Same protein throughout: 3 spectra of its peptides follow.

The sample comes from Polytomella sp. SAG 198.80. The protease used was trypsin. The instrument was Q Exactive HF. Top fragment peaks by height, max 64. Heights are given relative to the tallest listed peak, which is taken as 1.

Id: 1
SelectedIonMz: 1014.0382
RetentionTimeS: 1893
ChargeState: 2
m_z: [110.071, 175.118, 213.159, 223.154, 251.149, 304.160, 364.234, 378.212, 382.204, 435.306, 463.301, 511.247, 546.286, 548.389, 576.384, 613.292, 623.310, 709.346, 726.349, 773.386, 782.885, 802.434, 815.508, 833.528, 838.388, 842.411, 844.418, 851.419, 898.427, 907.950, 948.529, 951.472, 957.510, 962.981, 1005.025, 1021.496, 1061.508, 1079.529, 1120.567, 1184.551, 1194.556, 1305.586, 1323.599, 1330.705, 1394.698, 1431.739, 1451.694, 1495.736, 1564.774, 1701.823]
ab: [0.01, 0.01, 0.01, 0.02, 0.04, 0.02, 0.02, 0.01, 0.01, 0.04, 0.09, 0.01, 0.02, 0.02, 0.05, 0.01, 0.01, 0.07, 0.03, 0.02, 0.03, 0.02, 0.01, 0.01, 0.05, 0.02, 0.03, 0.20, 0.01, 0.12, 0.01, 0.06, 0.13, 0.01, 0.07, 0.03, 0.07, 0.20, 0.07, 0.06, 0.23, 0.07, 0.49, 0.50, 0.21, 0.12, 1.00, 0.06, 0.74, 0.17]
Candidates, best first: {"IVLHLKEDQLEYLEER": "99%"}
Matched peaks: 110.071 = immonium H, 175.118 = y1, 213.159 = b2, 223.154 = internal LH-CO, 251.149 = internal LH, 304.160 = y2, 364.234 = internal LHL, 435.306 = a4, 463.301 = b4, 546.286 = y4, 548.389 = a5, 576.384 = b5, 709.346 = y5, 726.349 = y11²⁺, 782.885 = y12²⁺, 815.508 = b7-H2O, 838.388 = y6, 842.411 = y13-H2O²⁺, 851.419 = y13²⁺, 951.472 = y7, 1005.025 = precursor-H2O²⁺, 1079.529 = y8, 1194.556 = y9, 1305.586 = y10-H2O, 1323.599 = y10, 1451.694 = y11, 1564.774 = y12, 1701.823 = y13

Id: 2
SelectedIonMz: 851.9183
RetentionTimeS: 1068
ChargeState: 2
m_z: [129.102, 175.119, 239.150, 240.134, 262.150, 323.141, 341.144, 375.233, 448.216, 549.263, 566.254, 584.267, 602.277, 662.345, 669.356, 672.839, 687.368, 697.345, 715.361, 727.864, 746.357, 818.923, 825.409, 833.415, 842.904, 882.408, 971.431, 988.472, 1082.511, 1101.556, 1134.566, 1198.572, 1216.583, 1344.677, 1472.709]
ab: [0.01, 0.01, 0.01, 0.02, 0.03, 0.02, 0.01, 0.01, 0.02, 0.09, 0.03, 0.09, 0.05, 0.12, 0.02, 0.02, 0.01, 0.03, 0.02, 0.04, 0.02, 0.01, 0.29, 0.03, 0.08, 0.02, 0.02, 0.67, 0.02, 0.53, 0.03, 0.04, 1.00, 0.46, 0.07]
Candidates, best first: {"ETQKDIYYITGESR": "99%"}
Matched peaks: 175.119 = y1, 262.150 = y2, 341.144 = b3-H2O, 448.216 = y4, 549.263 = y5, 584.267 = b5-H2O, 602.277 = b5, 662.345 = y6, 672.839 = y11²⁺, 687.368 = a6, 697.345 = b6-H2O, 715.361 = b6, 727.864 = y12-H2O²⁺, 825.409 = y7, 842.904 = precursor-H2O²⁺, 988.472 = y8, 1101.556 = y9, 1198.572 = y10-H2O, 1216.583 = y10, 1344.677 = y11

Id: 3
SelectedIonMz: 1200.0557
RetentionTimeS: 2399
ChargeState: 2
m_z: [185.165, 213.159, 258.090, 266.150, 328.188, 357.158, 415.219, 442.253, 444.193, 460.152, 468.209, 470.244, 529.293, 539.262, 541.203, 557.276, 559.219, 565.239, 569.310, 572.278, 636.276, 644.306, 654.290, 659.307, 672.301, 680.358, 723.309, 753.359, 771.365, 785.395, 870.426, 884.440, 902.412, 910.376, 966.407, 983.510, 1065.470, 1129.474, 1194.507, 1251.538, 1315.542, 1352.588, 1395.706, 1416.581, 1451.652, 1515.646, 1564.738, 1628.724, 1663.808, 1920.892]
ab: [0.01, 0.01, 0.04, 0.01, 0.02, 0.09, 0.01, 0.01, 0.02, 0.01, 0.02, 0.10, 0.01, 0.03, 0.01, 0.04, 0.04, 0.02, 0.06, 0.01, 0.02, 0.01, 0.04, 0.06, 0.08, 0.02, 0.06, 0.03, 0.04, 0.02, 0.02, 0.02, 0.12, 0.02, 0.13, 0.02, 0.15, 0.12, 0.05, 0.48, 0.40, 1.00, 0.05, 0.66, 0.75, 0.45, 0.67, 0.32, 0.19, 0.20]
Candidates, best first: {"IVDSPC(+57.02)VLVTGEYGWSANM(+15.99)ER": "99%"}
Matched peaks: 185.165 = a2, 213.159 = b2, 328.188 = b3, 357.158 = internal PC(+57.02)V, 415.219 = b4, 444.193 = internal SPC(+57.02)V, 460.152 = internal DSPC(+57.02), 470.244 = internal PC(+57.02)VL, 565.239 = y4, 569.310 = internal PC(+57.02)VLV, 572.278 = y5-CH4SO, 636.276 = y5, 644.306 = a6, 654.290 = b6-H2O, 659.307 = y6-CH4SO, 672.301 = b6, 723.309 = y6, 753.359 = b7-H2O, 771.365 = b7, 884.440 = b8, 902.412 = y8-CH4SO, 966.407 = y8, 983.510 = b9, 1065.470 = y9-CH4SO, 1129.474 = y9, 1194.507 = y10-CH4SO, 1251.538 = y11-CH4SO, 1315.542 = y11, 1352.588 = y12-CH4SO, 1416.581 = y12, 1451.652 = y13-CH4SO, 1515.646 = y13, 1564.738 = y14-CH4SO, 1628.724 = y14, 1663.808 = y15-CH4SO, 1920.892 = y17-CH4SO

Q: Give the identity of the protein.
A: Histidine kinase/HSP90-like ATPase domain-containing protein (PPAR00522_LOCUS4329, A0A7S0YC02, Polytomella parva).

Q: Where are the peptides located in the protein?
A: IVLHLKEDQLEYLEER (174-189), ETQKDIYYITGESR (455-468), IVDSPCVLVTGEYGWSANMER (561-581).

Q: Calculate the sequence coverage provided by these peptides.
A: Sequence coverage is 7% (51 of 699 residues).